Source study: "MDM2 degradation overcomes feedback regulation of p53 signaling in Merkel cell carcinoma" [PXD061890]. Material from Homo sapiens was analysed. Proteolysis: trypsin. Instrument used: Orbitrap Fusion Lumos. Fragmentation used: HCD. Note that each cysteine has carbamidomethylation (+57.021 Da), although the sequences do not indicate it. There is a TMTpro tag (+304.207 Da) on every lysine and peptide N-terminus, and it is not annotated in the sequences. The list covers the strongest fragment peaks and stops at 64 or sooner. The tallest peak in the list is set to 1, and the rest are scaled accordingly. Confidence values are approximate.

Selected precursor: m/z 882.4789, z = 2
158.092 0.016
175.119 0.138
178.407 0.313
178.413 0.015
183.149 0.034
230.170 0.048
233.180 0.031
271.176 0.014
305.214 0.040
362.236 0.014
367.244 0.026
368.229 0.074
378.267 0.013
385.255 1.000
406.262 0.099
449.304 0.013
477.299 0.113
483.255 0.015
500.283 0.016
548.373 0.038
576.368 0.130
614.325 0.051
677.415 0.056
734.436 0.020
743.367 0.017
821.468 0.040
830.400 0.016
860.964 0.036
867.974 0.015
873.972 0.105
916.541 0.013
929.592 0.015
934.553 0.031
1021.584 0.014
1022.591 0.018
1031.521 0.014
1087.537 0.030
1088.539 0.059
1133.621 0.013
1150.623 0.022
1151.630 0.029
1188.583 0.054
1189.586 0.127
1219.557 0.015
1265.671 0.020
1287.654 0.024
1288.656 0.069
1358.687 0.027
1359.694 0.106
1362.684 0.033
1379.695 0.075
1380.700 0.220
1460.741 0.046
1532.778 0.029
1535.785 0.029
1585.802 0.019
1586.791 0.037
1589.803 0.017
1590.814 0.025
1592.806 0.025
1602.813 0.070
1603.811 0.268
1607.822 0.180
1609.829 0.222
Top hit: TAVTGSLSENDPLR (confidence 99%)
Modifications: only the fixed ones
Error: +2.6 ppm
Share of listed intensity explained: 50%
Cleavages seen: 12 of 13
Species: Homo sapiens
Measured neutral mass: 1762.943 Da
Stretches of unproven order: P12-L13
Ions assigned: {"y1-NH3": 158.092, "y1": 175.119, "y2-NH3": 271.176, "tag ion": 305.214, "y3-H2O": 367.244, "y3-NH3": 368.229, "a1": 378.267, "y3": 385.255, "b1": 406.262, "a2": 449.304, "b2": 477.299, "y4-NH3": 483.255, "y4": 500.283, "a3": 548.373, "b3": 576.368, "y5": 614.325, "b4": 677.415, "b5": 734.436, "y6": 743.367, "b6": 821.468, "y7": 830.400, "b7-H2O": 916.541, "b7": 934.553, "b8": 1021.584, "b8+i": 1022.591, "y10": 1087.537, "b9": 1150.623, "b9+i": 1151.630, "y11": 1188.583, "y12": 1287.654, "y13": 1358.687, "b11": 1379.695}